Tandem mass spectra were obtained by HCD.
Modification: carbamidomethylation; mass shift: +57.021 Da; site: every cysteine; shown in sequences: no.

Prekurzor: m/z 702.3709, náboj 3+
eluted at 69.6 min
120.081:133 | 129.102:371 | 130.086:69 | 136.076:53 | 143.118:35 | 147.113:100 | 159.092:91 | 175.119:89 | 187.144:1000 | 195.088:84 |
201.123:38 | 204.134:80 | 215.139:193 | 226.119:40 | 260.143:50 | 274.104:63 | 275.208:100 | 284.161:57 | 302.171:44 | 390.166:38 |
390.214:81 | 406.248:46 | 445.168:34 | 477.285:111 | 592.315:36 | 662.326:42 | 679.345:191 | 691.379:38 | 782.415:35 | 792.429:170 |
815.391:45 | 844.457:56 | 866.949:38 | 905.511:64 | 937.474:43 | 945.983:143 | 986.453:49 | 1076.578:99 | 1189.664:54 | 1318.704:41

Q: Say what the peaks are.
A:
187.144 → a2
129.102 → y1-H2O
215.139 → b2
679.345 → y6
792.429 → y7
945.983 → y18(2+)
477.285 → y4
275.208 → y2
147.113 → y1
1076.578 → y10
130.086 → y1-NH3
905.511 → y8
274.104 → int. SDA
284.161 → b3-H2O
1189.664 → y11
260.143 → int. MK
406.248 → y3
302.171 → b3
937.474 → y18-NH3(2+)
1318.704 → y12
866.949 → y16(2+)
201.123 → int. IS
592.315 → y5

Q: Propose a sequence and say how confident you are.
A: TISANGDKEIGNIISDAMKK (99%)

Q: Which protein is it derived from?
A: 60 kDa heat shock protein, mitochondrial (HSPD1, P10809), residues 173 to 192.

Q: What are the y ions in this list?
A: y1, y2, y3, y4, y5, y6, y7, y8, y10, y11, y12, y16 and y18.